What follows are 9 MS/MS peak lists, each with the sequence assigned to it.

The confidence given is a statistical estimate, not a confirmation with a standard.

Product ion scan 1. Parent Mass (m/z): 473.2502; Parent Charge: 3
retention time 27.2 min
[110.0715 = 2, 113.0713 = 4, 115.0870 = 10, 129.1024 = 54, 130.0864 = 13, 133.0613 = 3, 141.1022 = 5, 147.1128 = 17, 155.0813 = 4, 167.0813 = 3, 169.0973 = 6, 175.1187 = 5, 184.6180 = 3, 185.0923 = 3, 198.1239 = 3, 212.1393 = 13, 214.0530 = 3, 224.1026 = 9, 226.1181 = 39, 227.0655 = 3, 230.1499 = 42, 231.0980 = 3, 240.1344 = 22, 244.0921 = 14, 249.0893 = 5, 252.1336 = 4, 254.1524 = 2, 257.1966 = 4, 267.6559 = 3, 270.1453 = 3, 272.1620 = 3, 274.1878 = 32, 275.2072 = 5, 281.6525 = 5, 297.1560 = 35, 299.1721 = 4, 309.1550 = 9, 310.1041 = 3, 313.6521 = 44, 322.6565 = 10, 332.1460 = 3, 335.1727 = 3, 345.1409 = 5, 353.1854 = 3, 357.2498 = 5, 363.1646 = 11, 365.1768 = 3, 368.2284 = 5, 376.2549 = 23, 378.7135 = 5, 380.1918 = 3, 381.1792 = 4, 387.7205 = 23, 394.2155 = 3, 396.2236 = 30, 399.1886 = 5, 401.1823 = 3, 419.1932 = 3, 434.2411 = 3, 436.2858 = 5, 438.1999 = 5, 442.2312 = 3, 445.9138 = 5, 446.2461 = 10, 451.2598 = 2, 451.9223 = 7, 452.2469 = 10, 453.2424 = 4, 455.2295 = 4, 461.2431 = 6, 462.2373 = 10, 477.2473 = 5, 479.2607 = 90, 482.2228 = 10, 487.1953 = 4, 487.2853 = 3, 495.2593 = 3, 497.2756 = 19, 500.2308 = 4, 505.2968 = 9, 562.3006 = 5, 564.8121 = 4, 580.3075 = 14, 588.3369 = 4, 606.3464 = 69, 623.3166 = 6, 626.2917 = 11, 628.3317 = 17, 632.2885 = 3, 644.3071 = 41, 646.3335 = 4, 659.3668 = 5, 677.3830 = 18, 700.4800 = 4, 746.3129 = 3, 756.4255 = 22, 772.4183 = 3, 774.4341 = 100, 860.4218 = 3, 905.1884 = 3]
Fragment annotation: 129.1024 (y1-18); 130.0864 (y1-17); 141.1022 (int PA-28); 147.1128 (y1); 169.0973 (int PA); 198.1239 (a2); 212.1393 (int TK-18); 226.1181 (b2); 230.1499 (int TK); 231.0980 (int TE); 249.0893 (int TM[Oxidation]); 252.1336 (int PAT-18); 257.1966 (y2-18); 270.1453 (int PAT); 272.1620 (int AVT); 275.2072 (y2); 297.1560 (b3); 299.1721 (int QAV); 332.1460 (int TET); 368.2284 (a4); 376.2549 (y3); 378.7135 (y7-18^2); 387.7205 (y7^2); 396.2236 (b4); 399.1886 (int PATE); 419.1932 (int AVTM[Oxidation]); 461.2431 (y8^2); 479.2607 (b5-18); 487.2853 (y4-18); 497.2756 (b5); 500.2308 (int PATET); 505.2968 (y4); 580.3075 (b6-64); 588.3369 (y5-18); 606.3464 (y5); 626.2917 (b6-18); 628.3317 (int PATETK); 644.3071 (b6); 659.3668 (y6-18); 677.3830 (y6); 756.4255 (y7-18); 774.4341 (y7)
Sequence: PQAVTM[Oxidation]PATETKK (confidence 99%)
Modifications: oxidation on M6; Matched intensity: 68%

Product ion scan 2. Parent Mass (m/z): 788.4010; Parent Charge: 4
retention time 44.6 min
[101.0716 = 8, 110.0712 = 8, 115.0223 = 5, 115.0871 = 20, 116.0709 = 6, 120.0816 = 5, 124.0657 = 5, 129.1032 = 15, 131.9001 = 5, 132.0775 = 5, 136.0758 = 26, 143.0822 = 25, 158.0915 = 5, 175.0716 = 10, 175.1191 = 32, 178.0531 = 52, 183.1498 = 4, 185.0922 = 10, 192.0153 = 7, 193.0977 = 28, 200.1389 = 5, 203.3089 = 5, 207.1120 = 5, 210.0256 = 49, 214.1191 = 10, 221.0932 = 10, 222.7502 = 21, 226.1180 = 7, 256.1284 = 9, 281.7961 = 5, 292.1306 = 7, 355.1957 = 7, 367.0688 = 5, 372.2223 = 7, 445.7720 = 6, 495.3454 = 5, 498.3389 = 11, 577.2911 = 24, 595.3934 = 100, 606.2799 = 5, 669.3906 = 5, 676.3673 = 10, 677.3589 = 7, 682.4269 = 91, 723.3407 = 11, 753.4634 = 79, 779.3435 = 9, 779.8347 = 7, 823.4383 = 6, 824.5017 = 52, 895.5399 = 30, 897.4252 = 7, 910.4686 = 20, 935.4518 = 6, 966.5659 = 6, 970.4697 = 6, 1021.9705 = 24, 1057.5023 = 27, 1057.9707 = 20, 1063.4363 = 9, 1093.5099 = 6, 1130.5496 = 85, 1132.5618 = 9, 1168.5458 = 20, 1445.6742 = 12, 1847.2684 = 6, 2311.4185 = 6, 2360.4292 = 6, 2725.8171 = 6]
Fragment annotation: 101.0716 (imm. Q); 110.0712 (imm. H); 115.0871 (int AA-28); 143.0822 (int AA); 158.0915 (y1-17); 175.0716 (b2); 175.1191 (y1); 185.0922 (int SP); 214.1191 (int AAA); 226.1180 (int PQ); 256.1284 (int ASP); 498.3389 (y4); 577.2911 (b6-17); 595.3934 (y5); 677.3589 (b7-18); 682.4269 (y6); 753.4634 (y7); 824.5017 (y8); 895.5399 (y9); 966.5659 (y10); 1021.9705 (b21^2); 1057.5023 (b22^2); 1168.5458 (b12)
Sequence: SSPPPKTEAASDPQHPAASEGAAAAAASPPLLR (confidence 90%)
Modifications: none; Matched intensity: 53%

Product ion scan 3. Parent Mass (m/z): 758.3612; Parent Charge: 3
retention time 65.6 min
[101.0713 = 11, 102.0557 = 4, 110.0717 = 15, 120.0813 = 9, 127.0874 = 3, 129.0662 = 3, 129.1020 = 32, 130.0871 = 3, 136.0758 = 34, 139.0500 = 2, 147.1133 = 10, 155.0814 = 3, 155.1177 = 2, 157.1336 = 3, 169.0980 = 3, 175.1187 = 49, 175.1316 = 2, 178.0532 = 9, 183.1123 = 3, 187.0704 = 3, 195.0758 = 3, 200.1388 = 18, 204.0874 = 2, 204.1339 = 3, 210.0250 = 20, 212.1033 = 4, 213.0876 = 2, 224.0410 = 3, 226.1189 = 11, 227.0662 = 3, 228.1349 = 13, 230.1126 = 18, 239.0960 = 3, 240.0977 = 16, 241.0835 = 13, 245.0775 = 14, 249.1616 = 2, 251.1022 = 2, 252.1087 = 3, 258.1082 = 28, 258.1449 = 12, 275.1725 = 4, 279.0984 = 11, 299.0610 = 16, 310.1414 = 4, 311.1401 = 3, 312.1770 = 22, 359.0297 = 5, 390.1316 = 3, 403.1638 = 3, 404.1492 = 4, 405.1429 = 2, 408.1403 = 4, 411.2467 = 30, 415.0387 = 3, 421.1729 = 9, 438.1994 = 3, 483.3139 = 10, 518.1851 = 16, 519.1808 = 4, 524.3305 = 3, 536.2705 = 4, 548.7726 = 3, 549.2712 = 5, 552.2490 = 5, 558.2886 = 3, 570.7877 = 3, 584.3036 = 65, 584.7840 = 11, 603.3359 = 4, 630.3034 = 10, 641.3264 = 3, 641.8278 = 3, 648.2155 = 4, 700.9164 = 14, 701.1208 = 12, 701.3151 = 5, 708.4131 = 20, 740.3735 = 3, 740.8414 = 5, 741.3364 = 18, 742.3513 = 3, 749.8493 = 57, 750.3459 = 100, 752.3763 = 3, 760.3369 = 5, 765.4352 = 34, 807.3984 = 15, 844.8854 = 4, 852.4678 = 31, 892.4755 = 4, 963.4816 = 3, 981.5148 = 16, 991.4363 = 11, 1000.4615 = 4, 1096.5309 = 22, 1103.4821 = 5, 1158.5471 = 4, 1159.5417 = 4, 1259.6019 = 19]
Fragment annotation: 101.0713 (imm. Q); 102.0557 (imm. E); 110.0717 (imm. H); 127.0874 (int GP-28); 136.0758 (imm. Y); 155.0814 (int GP); 175.1187 (y1); 227.0662 (int DE-18); 230.1126 (int QE-28); 240.0977 (int QE-18); 245.0775 (int DE); 251.1022 (int YD-28); 258.1082 (int QE); 279.0984 (int YD); 312.1770 (y2); 390.1316 (int EYD-18); 403.1638 (int QEY-18); 408.1403 (int EYD); 411.2467 (y3); 421.1729 (int QEY); 524.3305 (y4); 548.7726 (y10^2); 630.3034 (y11^2); 708.4131 (y6); 749.8493 (y13-18^2); 750.3459 (y13-17^2); 765.4352 (y7); 852.4678 (y8); 981.5148 (y9); 1096.5309 (y10); 1259.6019 (y11)
Sequence: [Gln->pyro-Glu]-QMWISKQEYDESGPSIVHR (confidence 99%)
Modifications: cyclisation to pyroglutamate on the N-terminus; Matched intensity: 54%

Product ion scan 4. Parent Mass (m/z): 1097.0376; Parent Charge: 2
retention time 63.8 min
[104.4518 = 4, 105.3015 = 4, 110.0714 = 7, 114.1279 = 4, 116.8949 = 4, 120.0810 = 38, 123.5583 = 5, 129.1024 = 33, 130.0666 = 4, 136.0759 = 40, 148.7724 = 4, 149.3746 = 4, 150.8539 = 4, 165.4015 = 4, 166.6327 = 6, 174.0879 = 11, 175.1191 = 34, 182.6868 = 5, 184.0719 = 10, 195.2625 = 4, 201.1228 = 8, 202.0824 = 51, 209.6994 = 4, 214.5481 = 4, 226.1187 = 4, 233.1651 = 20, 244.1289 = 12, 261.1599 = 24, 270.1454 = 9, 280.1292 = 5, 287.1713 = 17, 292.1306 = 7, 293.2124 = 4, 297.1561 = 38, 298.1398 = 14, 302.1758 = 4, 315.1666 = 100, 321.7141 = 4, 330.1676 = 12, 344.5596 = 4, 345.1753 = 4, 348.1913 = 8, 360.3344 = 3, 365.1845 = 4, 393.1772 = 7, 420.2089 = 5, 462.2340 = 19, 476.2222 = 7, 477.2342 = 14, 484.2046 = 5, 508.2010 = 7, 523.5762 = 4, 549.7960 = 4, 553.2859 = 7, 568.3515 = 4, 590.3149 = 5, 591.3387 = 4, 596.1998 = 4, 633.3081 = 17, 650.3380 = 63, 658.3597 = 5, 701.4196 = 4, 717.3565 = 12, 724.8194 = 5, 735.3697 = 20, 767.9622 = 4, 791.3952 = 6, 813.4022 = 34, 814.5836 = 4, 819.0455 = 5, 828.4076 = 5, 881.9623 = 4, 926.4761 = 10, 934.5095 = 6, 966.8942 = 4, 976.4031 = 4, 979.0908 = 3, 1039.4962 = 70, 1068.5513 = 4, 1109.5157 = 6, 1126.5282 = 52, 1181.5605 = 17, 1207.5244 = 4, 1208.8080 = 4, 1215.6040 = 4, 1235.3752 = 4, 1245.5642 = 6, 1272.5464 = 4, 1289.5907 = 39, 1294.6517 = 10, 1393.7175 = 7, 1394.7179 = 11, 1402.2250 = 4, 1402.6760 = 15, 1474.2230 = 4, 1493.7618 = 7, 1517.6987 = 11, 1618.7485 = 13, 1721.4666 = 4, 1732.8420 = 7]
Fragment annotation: 110.0714 (imm. H); 120.0810 (imm. F); 136.0759 (imm. Y); 174.0879 (a2); 175.1191 (y1); 184.0719 (b2-18); 201.1228 (int SL); 202.0824 (b2); 233.1651 (int LF-28); 261.1599 (int LF); 287.1713 (a3); 297.1561 (b3-18); 298.1398 (b3-17); 315.1666 (b3); 330.1676 (int LTD); 348.1913 (int SLF); 462.2340 (b4); 476.2222 (int PGPSH); 477.2342 (int FLTD); 553.2859 (y5); 633.3081 (y6-17); 650.3380 (y6); 658.3597 (b6-18); 791.3952 (b7); 813.4022 (y7); 1039.4962 (y9); 1126.5282 (y10); 1289.5907 (y11); 1402.6760 (y12); 1517.6987 (y13); 1618.7485 (y14)
Sequence: NSLFLTDLYSPEYPGPSHR (confidence 99%)
Modifications: none; Matched intensity: 66%

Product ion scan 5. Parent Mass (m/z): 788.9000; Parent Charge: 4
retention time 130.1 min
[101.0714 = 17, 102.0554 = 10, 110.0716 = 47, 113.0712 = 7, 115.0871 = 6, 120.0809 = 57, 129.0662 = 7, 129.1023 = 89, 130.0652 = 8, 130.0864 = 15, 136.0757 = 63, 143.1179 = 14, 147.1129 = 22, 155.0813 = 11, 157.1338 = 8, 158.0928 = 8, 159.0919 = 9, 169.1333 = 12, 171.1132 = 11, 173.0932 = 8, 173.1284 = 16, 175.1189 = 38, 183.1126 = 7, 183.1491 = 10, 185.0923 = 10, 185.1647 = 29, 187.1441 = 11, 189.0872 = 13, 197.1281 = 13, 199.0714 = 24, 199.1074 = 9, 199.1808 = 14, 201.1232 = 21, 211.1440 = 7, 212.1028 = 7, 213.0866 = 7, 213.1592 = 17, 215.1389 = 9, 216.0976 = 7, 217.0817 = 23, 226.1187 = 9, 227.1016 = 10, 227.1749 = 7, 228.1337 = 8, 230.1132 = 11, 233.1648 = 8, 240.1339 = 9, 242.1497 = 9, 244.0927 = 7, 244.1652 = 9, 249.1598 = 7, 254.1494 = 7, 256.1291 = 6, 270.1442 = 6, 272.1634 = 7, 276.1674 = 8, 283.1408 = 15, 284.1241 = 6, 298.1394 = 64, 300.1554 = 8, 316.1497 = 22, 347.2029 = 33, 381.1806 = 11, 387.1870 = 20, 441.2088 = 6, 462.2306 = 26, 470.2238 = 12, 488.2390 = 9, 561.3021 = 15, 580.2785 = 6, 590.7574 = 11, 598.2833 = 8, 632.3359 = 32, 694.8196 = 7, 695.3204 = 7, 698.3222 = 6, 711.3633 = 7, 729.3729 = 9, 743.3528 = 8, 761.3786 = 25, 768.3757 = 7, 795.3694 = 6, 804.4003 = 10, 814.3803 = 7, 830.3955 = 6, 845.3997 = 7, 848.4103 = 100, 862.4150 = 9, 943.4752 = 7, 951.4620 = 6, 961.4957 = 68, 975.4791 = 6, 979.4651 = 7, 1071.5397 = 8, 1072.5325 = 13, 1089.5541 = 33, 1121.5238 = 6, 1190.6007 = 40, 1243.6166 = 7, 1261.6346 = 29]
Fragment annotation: 101.0714 (imm. Q); 102.0554 (imm. E); 158.0928 (y1-17); 175.1189 (y1); 216.0976 (int SGA); 242.1497 (b5-18^2); 256.1291 (b3-18); 276.1674 (y2); 298.1394 (int DTV-18); 300.1554 (int EAV); 316.1497 (int DTV); 347.2029 (y3); 387.1870 (int DTVA); 462.2306 (y4); 561.3021 (y5); 632.3359 (y6); 761.3786 (y7); 830.3955 (y8-18); 848.4103 (y8); 943.4752 (y9-18); 961.4957 (y9); 1071.5397 (y10-18); 1072.5325 (y10-17); 1089.5541 (y10); 1190.6007 (y11); 1243.6166 (y12-18); 1261.6346 (y12)
Sequence: VSSKVSGAQEMVSSAKDTVATQLSEAVDATR (confidence 90%)
Modifications: none; Matched intensity: 41%

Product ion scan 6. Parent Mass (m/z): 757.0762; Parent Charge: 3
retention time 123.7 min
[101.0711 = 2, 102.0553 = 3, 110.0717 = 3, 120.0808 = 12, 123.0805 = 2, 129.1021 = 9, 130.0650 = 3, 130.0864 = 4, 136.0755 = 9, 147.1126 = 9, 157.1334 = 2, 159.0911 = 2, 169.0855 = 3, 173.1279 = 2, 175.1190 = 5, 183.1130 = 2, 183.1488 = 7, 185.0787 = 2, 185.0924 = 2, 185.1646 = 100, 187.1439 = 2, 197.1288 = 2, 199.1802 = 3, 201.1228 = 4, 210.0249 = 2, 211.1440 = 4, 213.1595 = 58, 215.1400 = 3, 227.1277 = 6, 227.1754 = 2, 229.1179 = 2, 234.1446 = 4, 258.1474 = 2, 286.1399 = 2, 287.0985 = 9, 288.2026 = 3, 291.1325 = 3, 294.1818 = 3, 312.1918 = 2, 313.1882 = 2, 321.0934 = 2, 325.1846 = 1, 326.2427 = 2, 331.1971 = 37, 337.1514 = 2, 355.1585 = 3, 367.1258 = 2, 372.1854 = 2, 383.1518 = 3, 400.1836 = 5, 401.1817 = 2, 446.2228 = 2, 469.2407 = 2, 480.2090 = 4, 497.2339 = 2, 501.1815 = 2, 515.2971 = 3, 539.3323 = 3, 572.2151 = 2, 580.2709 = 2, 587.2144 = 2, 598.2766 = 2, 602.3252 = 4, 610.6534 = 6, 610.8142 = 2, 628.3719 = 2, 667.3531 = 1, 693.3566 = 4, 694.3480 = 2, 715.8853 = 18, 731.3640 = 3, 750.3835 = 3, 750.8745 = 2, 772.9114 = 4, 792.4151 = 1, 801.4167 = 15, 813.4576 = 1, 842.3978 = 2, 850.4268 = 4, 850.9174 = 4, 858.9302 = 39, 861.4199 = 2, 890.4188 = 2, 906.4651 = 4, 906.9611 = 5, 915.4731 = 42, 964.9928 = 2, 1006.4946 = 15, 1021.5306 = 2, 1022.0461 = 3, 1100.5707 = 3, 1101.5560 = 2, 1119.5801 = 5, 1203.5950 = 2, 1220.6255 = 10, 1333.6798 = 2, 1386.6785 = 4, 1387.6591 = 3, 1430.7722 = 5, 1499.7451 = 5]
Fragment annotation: 101.0711 (imm. Q); 102.0553 (imm. E); 120.0808 (imm. F); 129.1021 (y1-18); 130.0864 (y1-17); 147.1126 (y1); 234.1446 (y2); 294.1818 (int PIT-18); 312.1918 (int PIT); 313.1882 (y3-18); 325.1846 (b3-17); 326.2427 (int LVI); 331.1971 (y3); 446.2228 (y4); 602.3252 (y5); 610.8142 (y10^2); 667.3531 (y11^2); 715.8853 (y12^2); 731.3640 (y6); 772.9114 (y13^2); 792.4151 (y14-18^2); 801.4167 (y14^2); 842.3978 (y7-17); 906.4651 (y16-17^2); 906.9611 (y16-17^2 13C); 1006.4946 (y8); 1119.5801 (y9); 1203.5950 (y10-17); 1220.6255 (y10); 1430.7722 (y12)
Sequence: [Carbamyl]-GKLVINGNPITIFQERDPSK (confidence 90%)
Modifications: carbamylation on the N-terminus; Matched intensity: 30%

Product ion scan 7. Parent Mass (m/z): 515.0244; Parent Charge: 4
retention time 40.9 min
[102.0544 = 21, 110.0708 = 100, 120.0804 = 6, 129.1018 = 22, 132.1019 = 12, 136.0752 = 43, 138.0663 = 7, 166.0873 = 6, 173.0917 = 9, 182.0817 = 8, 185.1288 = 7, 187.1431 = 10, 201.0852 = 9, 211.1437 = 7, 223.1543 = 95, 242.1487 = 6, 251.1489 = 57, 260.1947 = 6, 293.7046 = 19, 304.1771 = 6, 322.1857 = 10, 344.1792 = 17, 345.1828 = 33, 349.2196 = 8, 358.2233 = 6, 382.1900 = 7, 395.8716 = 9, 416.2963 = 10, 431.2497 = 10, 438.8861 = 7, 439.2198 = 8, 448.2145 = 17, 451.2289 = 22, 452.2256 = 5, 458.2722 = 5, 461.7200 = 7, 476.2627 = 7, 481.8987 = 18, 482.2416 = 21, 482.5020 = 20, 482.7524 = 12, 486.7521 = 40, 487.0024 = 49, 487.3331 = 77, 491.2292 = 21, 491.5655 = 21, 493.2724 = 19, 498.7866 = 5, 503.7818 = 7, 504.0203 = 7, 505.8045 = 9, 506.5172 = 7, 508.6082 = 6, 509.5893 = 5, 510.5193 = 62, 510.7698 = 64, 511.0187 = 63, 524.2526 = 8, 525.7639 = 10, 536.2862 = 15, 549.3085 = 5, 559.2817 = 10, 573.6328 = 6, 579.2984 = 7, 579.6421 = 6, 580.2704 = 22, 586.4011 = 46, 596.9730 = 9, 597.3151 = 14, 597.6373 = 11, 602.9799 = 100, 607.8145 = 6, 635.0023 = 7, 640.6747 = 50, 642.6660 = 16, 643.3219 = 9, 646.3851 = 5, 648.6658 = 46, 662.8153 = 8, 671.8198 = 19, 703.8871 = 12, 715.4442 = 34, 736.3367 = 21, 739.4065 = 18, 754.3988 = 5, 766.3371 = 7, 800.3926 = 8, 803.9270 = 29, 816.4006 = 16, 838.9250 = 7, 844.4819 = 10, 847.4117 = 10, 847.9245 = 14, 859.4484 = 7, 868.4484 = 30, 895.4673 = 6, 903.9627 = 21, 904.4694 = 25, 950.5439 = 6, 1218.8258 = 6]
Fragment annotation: 102.0544 (imm. E); 110.0708 (imm. H); 132.1019 (y1); 136.0752 (imm. Y); 173.0917 (int AE-28); 185.1288 (int IA); 201.0852 (int AE); 223.1543 (a2); 251.1489 (b2); 260.1947 (y2); 293.7046 (y5^2); 304.1771 (b3-18); 322.1857 (b3); 349.2196 (y6-18^2); 358.2233 (y6^2); 416.2963 (y3); 431.2497 (y10^3); 448.2145 (b11^3); 451.2289 (b4); 461.7200 (b8^2); 487.3331 (y4); 491.2292 (b12^3); 491.5655 (b12^3 13C); 493.2724 (y12^3); 510.5193 (precursor-18^4); 510.7698 (precursor-17^4); 511.0187 (precursor-17^4 13C); 524.2526 (b13^3); 525.7639 (b9^2); 536.2862 (y13^3); 579.2984 (y14^3); 580.2704 (b5); 586.4011 (y5); 602.9799 (y15^3); 640.6747 (y16^3); 642.6660 (b16^3); 662.8153 (b11-18^2); 671.8198 (b11^2); 703.8871 (y11^2); 715.4442 (y6); 736.3367 (b12^2); 739.4065 (y12^2); 766.3371 (b7); 803.9270 (y13^2); 844.4819 (y7); 859.4484 (y14-18^2); 868.4484 (y14^2); 903.9627 (y15^2); 904.4694 (y15^2 13C)
Sequence: HIAEEADRKYEEVARKL (confidence 99%)
Modifications: none; Matched intensity: 69%

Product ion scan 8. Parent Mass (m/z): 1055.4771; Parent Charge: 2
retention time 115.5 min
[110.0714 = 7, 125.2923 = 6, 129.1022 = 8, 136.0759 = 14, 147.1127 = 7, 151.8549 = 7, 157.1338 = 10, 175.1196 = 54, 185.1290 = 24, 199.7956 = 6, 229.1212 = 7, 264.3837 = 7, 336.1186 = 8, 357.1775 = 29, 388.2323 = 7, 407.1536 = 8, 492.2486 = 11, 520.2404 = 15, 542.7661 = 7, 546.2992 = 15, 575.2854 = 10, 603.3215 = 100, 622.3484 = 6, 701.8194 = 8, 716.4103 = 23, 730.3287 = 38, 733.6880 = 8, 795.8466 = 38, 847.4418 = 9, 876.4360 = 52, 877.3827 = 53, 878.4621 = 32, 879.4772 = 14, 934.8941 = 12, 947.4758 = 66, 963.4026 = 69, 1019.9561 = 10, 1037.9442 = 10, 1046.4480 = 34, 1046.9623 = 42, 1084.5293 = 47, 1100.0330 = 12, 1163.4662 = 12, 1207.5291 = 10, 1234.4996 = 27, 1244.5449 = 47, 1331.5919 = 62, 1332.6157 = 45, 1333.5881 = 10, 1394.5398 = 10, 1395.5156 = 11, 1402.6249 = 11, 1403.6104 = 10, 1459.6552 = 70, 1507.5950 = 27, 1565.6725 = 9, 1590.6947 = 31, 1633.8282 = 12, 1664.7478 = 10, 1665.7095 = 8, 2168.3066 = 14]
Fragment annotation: 110.0714 (imm. H); 136.0759 (imm. Y); 157.1338 (a2); 175.1196 (y1); 185.1290 (b2); 336.1186 (int GDY); 357.1775 (b4); 388.2323 (y3); 492.2486 (a5); 520.2404 (b5); 542.7661 (y10^2); 546.2992 (y5); 603.3215 (y6); 701.8194 (y13^2); 716.4103 (y7); 730.3287 (y14^2); 795.8466 (y15^2); 876.4360 (y8); 877.3827 (y16^2); 934.8941 (y17^2); 947.4758 (y9); 963.4026 (y18^2); 1019.9561 (y19^2); 1046.4480 (precursor-18^2); 1046.9623 (precursor-17^2); 1084.5293 (y10); 1163.4662 (b11); 1234.4996 (b12); 1244.5449 (y11); 1331.5919 (y12); 1394.5398 (b13); 1402.6249 (y13); 1459.6552 (y14); 1507.5950 (b14); 1590.6947 (y15)
Sequence: ALGDYMGASC[Carbamidomethyl]HAC[Carbamidomethyl]IGGTNVR (confidence 99%)
Modifications: carbamidomethylation on C10 and carbamidomethylation on C13; Matched intensity: 79%

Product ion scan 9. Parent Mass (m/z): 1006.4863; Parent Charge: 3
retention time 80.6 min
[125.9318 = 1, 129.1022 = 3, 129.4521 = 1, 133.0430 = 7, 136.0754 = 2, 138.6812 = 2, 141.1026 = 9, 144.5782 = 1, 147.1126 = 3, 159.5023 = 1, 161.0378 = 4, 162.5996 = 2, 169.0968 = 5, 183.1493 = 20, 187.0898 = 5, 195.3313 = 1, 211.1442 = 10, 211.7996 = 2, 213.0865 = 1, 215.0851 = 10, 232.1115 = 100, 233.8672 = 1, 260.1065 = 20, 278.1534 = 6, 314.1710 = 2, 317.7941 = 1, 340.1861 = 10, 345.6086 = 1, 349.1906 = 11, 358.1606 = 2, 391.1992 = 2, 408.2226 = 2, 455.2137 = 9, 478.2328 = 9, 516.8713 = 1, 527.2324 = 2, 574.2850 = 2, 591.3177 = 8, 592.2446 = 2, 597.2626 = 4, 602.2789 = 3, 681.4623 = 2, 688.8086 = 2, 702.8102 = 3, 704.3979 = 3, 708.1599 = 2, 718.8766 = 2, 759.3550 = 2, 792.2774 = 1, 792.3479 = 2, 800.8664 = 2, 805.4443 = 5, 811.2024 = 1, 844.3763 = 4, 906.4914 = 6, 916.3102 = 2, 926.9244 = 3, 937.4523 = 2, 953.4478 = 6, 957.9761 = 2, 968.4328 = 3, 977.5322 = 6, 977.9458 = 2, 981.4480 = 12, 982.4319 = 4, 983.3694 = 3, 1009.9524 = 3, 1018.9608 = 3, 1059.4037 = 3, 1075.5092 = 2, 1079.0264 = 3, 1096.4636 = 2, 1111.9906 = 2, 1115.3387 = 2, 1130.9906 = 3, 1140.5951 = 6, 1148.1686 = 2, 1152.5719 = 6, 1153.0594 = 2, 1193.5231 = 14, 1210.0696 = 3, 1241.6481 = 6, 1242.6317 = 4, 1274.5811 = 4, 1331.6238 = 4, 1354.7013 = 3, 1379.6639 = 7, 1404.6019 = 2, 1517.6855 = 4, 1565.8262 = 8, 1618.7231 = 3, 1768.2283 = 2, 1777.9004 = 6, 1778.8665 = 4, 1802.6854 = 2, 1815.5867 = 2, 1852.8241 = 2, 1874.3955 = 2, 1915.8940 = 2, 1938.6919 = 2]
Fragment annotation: 129.1022 (y1-18); 133.0430 (a1); 136.0754 (imm. Y); 147.1126 (y1); 183.1493 (int PL-28); 211.1442 (int PL); 213.0865 (int PD); 232.1115 (a2); 260.1065 (b2); 278.1534 (y2); 314.1710 (int LEA); 340.1861 (int PLE); 349.1906 (y3); 358.1606 (int LED); 455.2137 (int PLED); 478.2328 (y4); 574.2850 (y5-17); 591.3177 (y5); 602.2789 (int PLEDF); 704.3979 (y6); 805.4443 (y7); 906.4914 (y8); 957.9761 (y17^2); 977.5322 (y9); 1079.0264 (y20^2); 1140.5951 (y10); 1152.5719 (y21^2); 1210.0696 (y22^2); 1241.6481 (y11); 1274.5811 (y23^2); 1379.6639 (y25^2); 1565.8262 (y14); 1777.9004 (y16)
Sequence: C[Carbamidomethyl]VPLEDFGGQHPDPNLTYATTLLEAMK (confidence 99%)
Modifications: carbamidomethylation on C1; Matched intensity: 61%

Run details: Sample organism: Homo sapiens. The fragmentation method was HCD.